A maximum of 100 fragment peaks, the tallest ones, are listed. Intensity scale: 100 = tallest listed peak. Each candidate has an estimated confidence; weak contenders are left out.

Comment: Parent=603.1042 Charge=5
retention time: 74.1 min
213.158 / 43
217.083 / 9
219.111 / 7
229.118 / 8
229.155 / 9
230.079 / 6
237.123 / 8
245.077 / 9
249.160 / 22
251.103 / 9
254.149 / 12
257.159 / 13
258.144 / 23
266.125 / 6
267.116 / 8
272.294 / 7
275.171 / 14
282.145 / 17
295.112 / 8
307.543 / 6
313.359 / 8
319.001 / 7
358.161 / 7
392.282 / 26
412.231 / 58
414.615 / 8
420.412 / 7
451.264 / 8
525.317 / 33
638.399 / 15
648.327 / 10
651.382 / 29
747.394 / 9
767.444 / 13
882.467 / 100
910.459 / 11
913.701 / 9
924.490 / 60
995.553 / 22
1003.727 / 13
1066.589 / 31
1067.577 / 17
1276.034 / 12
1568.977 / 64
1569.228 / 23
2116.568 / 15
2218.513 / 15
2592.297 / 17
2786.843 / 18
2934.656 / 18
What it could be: {"VLYPLHYHVWNNDYMALDELLHQK": "90%"}
PTMs: none
Formula: C141H203N35O37S
Calculated mass: 3010.4800 Da
Error: +1.5 ppm
Share of listed intensity explained: 42%
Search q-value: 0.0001
From protein: ANK_REP_REGION domain-containing protein (A0A3Q0KJ74)
Protein's organism: Schistosoma mansoni
Observed mass: 3010.485 Da
Identified fragments: b2 at 213.158, y2-H2O at 257.159, y2-NH3 at 258.144, y2 at 275.171, int(LDE) at 358.161, y3 at 412.231, y4 at 525.317, y5 at 638.399, int(PLHYH) at 648.327, int(PLHYHV) at 747.394, y6 at 767.444, y7 at 882.467, y8 at 995.553, y9 at 1066.589

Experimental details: The sample was prepared from Schistosoma mansoni. Sample conditions: material: esophageal fragment; time: adult, 45 days after mouse infection. Protease for the digest: trypsin.